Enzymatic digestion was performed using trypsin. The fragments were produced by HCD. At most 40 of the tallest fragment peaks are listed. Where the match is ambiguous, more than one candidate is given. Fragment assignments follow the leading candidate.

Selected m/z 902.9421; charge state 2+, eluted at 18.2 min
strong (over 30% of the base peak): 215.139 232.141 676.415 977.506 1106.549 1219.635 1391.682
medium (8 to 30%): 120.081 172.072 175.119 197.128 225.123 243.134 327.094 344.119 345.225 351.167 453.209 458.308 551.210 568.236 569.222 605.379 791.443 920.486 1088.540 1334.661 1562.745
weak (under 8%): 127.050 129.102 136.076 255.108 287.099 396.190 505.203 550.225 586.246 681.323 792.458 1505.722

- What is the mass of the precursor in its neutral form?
  In daltons, 1803.870, from (m/z − 1.00728) × 2.

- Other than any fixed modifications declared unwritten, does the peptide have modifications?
  No, nothing to report.

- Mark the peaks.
  175.119 = y1 +R | 232.141 = y2 +G | 345.225 = y3 +L | 458.308 = y4 +L | 605.379 = y5 +F | 676.415 = y6 +A | 791.443 = y7 +D | 920.486 = y8 +E | 977.506 = y9 +G | 1106.549 = y10 +E | 1219.635 = y11 +I | 1334.661 = y12 +D | 1391.682 = y13 +G | 1505.722 = y14 +N | 1562.745 = y15 +G | 243.134 = b2 +EL | 586.246 = b6 | 1088.540 = y10-H2O | 225.123 = b2-H2O | 396.190 = b4-H2O | 453.209 = b5-H2O | 568.236 = b6-H2O | 569.222 = b6-NH3 | 681.323 = b7-H2O | 215.139 = a2 | 172.072 = int. GN | 287.099 = int. NGD | 344.119 = int. GNGD | 120.081 = imm(F)

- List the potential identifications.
  ELGNGDIEGEDAFLLGR
Conf.: 99%